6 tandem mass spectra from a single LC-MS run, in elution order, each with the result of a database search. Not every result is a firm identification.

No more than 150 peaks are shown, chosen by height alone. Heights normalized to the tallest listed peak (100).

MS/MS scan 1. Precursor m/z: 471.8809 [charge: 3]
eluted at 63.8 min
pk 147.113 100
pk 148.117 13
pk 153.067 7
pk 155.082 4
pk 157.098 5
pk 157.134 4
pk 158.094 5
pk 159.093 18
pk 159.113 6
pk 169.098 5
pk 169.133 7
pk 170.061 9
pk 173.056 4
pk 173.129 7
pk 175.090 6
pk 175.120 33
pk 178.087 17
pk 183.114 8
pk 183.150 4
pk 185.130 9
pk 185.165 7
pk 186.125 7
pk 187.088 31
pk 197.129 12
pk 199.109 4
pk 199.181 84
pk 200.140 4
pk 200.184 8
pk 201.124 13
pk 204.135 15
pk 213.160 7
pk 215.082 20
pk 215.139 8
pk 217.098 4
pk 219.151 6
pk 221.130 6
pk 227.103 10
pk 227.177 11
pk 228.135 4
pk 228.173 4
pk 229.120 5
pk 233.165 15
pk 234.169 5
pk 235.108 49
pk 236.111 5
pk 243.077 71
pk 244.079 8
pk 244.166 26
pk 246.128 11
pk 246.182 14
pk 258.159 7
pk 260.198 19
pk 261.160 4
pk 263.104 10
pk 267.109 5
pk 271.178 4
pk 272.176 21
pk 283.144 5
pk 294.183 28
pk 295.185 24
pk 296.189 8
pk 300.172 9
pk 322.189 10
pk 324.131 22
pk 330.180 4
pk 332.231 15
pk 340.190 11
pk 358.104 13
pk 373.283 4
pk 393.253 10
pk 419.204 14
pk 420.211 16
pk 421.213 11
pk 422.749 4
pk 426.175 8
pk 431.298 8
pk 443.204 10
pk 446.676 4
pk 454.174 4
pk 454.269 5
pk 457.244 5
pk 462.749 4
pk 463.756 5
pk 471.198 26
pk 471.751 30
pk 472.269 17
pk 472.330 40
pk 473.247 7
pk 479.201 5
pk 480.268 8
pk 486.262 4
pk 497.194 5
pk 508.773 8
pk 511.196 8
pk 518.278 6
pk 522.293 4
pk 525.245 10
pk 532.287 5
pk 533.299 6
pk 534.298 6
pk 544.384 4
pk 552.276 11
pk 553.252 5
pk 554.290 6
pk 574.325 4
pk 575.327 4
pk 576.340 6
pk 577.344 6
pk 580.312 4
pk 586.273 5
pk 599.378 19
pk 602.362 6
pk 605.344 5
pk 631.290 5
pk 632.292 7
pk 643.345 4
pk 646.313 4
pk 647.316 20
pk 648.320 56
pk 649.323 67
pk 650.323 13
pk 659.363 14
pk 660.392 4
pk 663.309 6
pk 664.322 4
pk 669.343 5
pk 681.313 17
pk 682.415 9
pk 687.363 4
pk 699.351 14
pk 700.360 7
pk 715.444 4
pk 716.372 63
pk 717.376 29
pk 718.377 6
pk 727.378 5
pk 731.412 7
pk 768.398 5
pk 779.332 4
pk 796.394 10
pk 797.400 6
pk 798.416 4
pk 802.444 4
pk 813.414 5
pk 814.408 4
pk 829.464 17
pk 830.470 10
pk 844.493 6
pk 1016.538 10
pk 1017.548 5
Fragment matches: none
Peptide call: no confident match

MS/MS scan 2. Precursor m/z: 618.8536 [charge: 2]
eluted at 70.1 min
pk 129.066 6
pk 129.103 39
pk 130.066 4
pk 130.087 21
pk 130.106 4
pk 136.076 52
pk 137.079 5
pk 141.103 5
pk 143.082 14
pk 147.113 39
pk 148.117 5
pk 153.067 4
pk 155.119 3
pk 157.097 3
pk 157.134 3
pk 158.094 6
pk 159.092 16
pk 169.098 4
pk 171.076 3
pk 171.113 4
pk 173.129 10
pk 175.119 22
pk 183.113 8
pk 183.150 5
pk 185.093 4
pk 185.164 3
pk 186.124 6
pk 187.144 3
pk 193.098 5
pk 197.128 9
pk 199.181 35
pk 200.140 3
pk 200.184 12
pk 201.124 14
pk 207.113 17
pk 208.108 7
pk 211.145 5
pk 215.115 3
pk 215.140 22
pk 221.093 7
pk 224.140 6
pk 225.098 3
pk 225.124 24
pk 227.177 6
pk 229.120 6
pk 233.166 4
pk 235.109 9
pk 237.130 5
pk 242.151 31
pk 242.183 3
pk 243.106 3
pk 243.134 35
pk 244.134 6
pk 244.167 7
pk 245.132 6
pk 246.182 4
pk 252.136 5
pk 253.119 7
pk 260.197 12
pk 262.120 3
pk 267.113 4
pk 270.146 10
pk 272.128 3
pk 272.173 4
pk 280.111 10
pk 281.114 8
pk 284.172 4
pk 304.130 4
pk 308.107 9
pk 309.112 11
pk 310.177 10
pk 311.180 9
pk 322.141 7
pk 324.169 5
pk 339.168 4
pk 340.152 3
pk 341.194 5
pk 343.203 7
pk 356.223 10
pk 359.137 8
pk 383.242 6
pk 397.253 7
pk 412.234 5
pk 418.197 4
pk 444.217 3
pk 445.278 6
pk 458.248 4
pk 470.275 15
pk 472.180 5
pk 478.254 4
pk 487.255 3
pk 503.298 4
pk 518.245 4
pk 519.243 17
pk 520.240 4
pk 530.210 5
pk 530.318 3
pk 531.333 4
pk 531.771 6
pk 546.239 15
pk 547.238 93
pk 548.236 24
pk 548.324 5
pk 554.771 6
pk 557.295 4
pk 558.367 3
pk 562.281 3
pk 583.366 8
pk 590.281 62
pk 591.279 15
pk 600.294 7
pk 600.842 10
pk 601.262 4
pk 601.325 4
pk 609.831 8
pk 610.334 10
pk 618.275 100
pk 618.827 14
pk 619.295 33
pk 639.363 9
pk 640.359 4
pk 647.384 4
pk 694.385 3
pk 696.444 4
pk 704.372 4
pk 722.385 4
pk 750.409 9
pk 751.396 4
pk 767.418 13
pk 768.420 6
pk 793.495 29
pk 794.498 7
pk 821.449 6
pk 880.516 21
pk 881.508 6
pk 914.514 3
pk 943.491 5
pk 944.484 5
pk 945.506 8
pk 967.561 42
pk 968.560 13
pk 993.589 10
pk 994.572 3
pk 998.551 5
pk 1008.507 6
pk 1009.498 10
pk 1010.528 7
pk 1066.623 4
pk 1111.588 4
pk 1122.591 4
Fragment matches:
mz,ion
129.103,y1-H2O
130.087,y1-NH3
130.106,y1-H2O 13C
143.082,a1
147.113,y1
148.117,y1 13C
171.076,b1
242.151,a2
246.182,y2
252.136,b2-H2O
253.119,b2-NH3
270.146,b2
324.169,internal SHV
339.168,b3-H2O
340.152,b3-NH3
383.242,y3
397.253,y7^2+
470.275,y4
487.255,b9-H2O^2+
548.324,internal PLLSH
610.334,parent-NH3^2+
696.444,y6
750.409,b7-NH3
793.495,y7
794.498,y7 13C
967.561,y9
968.560,y9 13C
1066.623,y10
Peptide call: [Acetyl]-QVSSPLLSHVK (long shot, 35%)

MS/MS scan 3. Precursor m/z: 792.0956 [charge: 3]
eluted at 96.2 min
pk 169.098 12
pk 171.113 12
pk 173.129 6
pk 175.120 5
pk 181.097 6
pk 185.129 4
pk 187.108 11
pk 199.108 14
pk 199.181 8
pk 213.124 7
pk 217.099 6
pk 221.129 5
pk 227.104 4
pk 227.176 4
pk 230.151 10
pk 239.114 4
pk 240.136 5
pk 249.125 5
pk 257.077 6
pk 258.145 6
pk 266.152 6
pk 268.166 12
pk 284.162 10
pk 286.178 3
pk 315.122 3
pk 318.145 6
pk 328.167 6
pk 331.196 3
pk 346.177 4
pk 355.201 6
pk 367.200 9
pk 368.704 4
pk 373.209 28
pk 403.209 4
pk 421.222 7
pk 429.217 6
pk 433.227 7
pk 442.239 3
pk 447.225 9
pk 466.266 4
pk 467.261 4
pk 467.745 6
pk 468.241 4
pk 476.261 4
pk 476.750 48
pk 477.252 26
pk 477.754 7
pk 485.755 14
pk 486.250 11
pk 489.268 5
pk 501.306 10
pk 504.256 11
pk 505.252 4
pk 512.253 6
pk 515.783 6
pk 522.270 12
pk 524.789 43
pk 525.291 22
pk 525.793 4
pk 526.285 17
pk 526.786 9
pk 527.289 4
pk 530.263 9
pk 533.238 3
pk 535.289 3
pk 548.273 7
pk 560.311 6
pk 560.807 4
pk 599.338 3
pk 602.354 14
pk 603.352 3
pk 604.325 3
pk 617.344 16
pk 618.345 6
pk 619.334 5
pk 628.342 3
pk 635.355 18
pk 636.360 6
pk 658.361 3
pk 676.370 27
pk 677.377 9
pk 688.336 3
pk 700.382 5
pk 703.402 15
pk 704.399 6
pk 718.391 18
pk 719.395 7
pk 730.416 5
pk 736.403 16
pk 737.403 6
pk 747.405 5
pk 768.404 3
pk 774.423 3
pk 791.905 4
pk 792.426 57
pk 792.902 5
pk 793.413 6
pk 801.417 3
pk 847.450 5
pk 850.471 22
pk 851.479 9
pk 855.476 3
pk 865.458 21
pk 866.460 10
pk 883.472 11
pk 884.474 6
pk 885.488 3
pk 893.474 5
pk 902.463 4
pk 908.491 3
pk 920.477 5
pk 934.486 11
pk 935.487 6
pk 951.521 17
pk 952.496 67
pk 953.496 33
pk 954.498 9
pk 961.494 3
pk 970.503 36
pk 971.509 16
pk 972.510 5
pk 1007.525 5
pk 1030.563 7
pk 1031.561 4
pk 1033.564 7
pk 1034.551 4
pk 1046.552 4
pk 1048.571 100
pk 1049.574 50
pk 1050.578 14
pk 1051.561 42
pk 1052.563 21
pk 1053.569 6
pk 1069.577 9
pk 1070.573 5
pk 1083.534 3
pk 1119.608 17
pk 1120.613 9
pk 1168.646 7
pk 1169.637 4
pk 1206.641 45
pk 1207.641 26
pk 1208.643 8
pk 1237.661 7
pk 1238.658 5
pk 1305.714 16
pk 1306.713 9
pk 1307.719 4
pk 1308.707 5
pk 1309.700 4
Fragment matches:
mz,ion
169.098,internal AP
171.113,internal PT-CO
181.097,internal PT-H2O
187.108,y3^2+
199.108,internal PT
221.129,internal TF-CO
227.104,internal PE
230.151,internal TK
239.114,internal HT
249.125,internal TF
258.145,y2-H2O
266.152,b2-H2O
268.166,internal SVV-H2O
284.162,b2
286.178,internal SVV
328.167,internal PTF-H2O
331.196,internal TTK
346.177,internal PTF
355.201,y3-H2O
368.704,b6^2+
373.209,y3
403.209,b3-H2O
421.222,b3
442.239,b7^2+
447.225,internal PTFT
467.261,y8-H2O^2+
476.261,y8^2+
476.750,b8-H2O^2+
477.252,b8-H2O^2+ 13C
477.754,b8-H2O^2+ 13C2
485.755,b8^2+
501.306,y4
504.256,b4-H2O
515.783,y9-H2O^2+
522.270,b4
524.789,y9^2+
525.291,y9^2+ 13C
525.793,y9^2+ 13C2
526.285,b9-H2O^2+
526.786,b9-H2O^2+ 13C
527.289,b9-H2O^2+ 13C2
535.289,b9^2+
548.273,internal PTFTT
560.311,y10^2+
602.354,y5
617.344,b5-H2O
618.345,b5-H2O 13C
619.334,b11-H2O^2+
628.342,b11^2+
635.355,b5
636.360,b5 13C
676.370,internal PTFTTK
677.377,internal PTFTTK 13C
703.402,y6
704.399,y6 13C
718.391,b6-H2O
719.395,b6-H2O 13C
736.403,b6
737.403,b6 13C
850.471,y7
851.479,y7 13C
855.476,a7
865.458,b7-H2O
866.460,b7-H2O 13C
883.472,b7
884.474,b7 13C
934.486,y8-NH3
935.487,y8-NH3 13C
951.521,y8
952.496,b8-H2O
953.496,b8-H2O 13C
954.498,b8-H2O 13C2
970.503,b8
971.509,b8 13C
972.510,b8 13C2
1030.563,y9-H2O
1031.561,y9-H2O 13C
1048.571,y9
1049.574,y9 13C
1050.578,y9 13C2
1051.561,b9-H2O
1052.563,b9-H2O 13C
1053.569,b9-H2O 13C2
1069.577,b9
1070.573,b9 13C
1119.608,y10
1120.613,y10 13C
1168.646,b10
1206.641,y11
1207.641,y11 13C
1208.643,y11 13C2
1237.661,b11-H2O
1238.658,b11-H2O 13C
1305.714,y12
1306.713,y12 13C
1307.719,y12 13C2
1308.707,b12-H2O
1309.700,b12-H2O 13C
Peptide call: [Acetyl]-LQHTITFSVVSAPTFTTKPEK (very likely, 90%)
Mods: acetylation on the N-terminus; Bond coverage: 17 of 20

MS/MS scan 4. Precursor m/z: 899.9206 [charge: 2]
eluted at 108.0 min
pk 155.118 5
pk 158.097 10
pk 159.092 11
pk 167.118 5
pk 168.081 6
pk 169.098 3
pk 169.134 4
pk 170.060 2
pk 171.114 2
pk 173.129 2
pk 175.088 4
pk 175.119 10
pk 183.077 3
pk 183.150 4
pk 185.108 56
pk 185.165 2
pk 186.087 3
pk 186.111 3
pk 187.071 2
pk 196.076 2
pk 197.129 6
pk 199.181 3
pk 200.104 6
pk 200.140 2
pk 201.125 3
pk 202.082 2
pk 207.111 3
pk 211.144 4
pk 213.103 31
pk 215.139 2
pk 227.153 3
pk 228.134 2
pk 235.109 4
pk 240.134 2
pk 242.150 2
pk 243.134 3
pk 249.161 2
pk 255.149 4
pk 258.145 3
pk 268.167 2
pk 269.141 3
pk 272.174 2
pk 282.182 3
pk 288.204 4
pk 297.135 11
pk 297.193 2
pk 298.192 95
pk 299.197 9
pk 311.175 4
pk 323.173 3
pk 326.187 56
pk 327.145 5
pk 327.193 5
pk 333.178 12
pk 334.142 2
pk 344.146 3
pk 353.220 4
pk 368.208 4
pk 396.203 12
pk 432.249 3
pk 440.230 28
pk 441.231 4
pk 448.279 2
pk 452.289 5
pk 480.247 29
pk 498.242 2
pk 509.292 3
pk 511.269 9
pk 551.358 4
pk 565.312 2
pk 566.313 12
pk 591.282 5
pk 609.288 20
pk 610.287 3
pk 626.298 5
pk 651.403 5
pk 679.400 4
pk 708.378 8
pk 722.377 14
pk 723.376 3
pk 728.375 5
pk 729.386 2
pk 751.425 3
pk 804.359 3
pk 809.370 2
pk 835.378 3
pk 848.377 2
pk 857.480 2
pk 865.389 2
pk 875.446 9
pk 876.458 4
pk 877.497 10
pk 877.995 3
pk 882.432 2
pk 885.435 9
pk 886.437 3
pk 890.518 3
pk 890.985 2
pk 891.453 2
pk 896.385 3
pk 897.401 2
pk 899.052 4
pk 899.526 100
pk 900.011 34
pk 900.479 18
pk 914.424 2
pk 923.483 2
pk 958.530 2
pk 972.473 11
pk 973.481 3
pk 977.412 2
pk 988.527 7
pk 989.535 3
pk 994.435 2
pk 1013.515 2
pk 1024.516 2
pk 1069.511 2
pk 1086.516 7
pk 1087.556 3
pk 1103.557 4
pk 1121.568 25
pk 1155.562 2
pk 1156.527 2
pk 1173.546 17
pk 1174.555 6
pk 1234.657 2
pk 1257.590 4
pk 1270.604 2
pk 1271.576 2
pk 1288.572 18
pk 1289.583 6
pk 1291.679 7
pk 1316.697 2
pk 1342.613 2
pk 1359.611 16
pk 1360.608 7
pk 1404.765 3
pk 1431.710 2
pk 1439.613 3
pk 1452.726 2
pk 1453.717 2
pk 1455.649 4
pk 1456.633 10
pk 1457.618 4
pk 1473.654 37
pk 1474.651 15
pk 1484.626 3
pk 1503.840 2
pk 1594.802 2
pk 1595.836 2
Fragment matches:
mz,ion
159.092,imm(W)
186.087,internal NA
187.071,internal AD
202.082,internal SN
215.139,internal LE-CO
243.134,internal LE
258.145,y2-H2O
298.192,a2
299.197,a2 13C
326.187,b2
327.193,b2 13C
333.178,y3
334.142,internal EFG
440.230,b3
441.231,b3 13C
480.247,y4
511.269,b4
591.282,y5-H2O
609.288,y5
610.287,y5 13C
626.298,b5
722.377,y6
723.376,y6 13C
885.435,y7
886.437,y7 13C
896.385,b8-H2O
972.473,y8
973.481,y8 13C
1086.516,y9
1156.527,y10-NH3
1173.546,y10
1174.555,y10 13C
1288.572,y11
1289.583,y11 13C
1359.611,y12
1360.608,y12 13C
1455.649,y13-H2O
1456.633,y13-NH3
1473.654,y13
1474.651,y13 13C
Peptide call: [Delta:H(2)C(2)]-IWNADSNSYLEFGEK (likely, 65%)

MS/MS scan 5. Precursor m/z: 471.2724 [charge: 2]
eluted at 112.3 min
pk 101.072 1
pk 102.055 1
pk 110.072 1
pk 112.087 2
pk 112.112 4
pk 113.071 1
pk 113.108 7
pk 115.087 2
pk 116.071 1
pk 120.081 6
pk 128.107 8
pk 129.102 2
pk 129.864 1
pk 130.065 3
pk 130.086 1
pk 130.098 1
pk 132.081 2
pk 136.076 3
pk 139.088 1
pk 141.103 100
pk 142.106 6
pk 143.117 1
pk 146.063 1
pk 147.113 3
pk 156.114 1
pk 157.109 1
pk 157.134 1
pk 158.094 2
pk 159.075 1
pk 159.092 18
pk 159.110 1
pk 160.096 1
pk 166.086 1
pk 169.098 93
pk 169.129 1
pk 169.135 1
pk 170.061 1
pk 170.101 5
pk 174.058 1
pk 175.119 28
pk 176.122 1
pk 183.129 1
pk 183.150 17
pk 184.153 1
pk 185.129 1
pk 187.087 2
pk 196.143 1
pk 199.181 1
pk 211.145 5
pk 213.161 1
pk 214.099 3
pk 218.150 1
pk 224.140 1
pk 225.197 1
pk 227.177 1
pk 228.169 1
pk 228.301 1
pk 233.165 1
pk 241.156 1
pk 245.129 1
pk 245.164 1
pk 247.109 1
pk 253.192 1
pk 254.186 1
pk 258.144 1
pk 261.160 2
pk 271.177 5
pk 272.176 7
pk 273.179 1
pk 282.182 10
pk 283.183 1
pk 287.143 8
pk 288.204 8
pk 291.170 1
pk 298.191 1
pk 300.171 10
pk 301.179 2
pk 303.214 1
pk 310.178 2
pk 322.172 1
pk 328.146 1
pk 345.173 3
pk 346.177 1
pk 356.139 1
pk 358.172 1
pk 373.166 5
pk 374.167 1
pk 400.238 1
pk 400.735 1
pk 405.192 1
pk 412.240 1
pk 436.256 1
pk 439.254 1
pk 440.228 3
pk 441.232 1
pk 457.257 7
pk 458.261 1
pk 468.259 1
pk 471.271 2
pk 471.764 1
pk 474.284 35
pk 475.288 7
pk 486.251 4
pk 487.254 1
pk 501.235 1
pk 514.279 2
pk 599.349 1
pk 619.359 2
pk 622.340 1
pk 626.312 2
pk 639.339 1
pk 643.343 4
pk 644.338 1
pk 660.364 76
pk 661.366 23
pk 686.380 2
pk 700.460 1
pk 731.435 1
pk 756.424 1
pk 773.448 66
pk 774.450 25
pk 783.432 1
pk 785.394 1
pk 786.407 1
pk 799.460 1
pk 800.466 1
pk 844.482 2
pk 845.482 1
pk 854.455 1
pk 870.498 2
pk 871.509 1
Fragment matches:
mz,ion
112.087,imm(R-NH3)
141.103,a2
142.106,a2 13C
157.109,y1-H2O
157.134,internal AL-CO
158.094,y1-NH3
159.092,imm(W)
160.096,imm(W) 13C
169.098,b2
175.119,y1
176.122,y1 13C
185.129,internal AL
254.186,a3
271.177,y2-NH3
272.176,internal LW-CO
273.179,internal LW-CO 13C
282.182,b3
283.183,b3 13C
288.204,y2
300.171,internal LW
322.172,y4-NH3^2+
345.173,internal WW-CO
346.177,internal WW-CO 13C
373.166,internal WW
374.167,internal WW 13C
457.257,y3-NH3
458.261,y3-NH3 13C
468.259,b4
471.271,parent^2+
474.284,y3
475.288,y3 13C
486.251,internal LWW
487.254,internal LWW 13C
643.343,y4-NH3
660.364,y4
661.366,y4 13C
756.424,y5-NH3
773.448,y5
774.450,y5 13C
844.482,y6
845.482,y6 13C
Peptide call: [Delta:H(2)C(2)]-AALWWLR (very likely, 85%)
Mods: an acetaldehyde adduct on the N-terminus; Bond coverage: 6 of 6; Species: Bombyx mori

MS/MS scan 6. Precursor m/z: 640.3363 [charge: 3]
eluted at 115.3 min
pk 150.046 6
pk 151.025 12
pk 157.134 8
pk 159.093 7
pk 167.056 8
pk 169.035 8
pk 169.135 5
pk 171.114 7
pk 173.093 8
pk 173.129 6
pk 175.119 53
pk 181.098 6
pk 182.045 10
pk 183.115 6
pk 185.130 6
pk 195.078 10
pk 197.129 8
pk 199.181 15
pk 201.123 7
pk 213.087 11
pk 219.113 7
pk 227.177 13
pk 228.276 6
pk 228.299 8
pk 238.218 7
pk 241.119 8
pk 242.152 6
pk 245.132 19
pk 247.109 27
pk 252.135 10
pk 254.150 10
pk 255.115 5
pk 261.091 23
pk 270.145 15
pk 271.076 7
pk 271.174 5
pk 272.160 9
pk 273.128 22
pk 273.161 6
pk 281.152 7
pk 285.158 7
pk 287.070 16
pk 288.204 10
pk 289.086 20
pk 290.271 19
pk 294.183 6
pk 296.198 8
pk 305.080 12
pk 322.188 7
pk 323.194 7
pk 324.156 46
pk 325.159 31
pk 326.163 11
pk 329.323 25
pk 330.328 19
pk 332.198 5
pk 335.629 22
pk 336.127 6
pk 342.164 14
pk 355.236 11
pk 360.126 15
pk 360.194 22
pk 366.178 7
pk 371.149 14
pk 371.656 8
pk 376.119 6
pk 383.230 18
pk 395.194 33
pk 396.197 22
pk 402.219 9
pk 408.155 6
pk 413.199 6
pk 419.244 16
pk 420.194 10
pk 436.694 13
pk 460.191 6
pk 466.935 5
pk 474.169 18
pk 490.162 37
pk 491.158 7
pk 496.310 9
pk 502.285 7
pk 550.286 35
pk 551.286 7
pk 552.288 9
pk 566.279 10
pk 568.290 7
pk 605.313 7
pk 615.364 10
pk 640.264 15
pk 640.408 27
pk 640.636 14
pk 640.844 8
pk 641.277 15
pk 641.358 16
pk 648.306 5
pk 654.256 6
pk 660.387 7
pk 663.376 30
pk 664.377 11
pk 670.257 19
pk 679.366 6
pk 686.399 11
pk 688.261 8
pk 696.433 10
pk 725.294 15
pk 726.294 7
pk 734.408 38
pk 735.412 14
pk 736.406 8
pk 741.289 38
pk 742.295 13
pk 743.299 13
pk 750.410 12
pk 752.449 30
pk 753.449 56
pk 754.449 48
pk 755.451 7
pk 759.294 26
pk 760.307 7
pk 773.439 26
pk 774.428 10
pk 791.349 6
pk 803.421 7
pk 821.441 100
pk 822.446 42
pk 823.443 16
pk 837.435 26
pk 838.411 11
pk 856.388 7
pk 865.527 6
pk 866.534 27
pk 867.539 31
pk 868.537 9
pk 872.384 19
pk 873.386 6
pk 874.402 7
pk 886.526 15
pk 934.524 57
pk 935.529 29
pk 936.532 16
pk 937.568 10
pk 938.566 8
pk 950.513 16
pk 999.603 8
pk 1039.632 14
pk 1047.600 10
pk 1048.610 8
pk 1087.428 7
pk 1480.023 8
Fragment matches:
mz,ion
175.119,y1
252.135,internal PTA-H2O
254.150,internal LSA-H2O
270.145,internal PTA
271.174,y2-NH3
272.160,internal LSA
287.070,b2-H2O
288.204,y2
305.080,b2
376.119,b3
383.230,internal PTAL
402.219,y3-NH3
419.244,y3
490.162,b4
550.286,y4
551.286,y4 13C
663.376,y5
664.377,y5 13C
670.257,b6-H2O
688.261,b6
734.408,y6
735.412,y6 13C
741.289,b7-H2O
742.295,b7-H2O 13C
759.294,b7
803.421,y7-H2O
821.441,y7
822.446,y7 13C
823.443,y7 13C2
872.384,b8
873.386,b8 13C
934.524,y8
935.529,y8 13C
936.532,y8 13C2
1047.600,y9
1048.610,y9 13C
Peptide call: [Acetyl]-DM[Oxidation]ANPTALLLSAIMMLR (likely, 65%); or [Acetyl]-DMANP[Oxidation]TALLLSAIMMLR (long shot, 20%)

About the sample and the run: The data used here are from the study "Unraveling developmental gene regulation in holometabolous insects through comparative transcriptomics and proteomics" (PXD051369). Species of origin: Bombyx mori. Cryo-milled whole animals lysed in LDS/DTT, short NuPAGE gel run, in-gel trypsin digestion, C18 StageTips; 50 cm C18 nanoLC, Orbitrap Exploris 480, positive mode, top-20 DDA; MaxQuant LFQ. Experimental condition: material: whole animal; time: pupa, day 3 post-pupation; stage: pupa. The protein sample was treated with trypsin for digestion. Mass spectrometer: Orbitrap Exploris 480. Fragmentation method: HCD.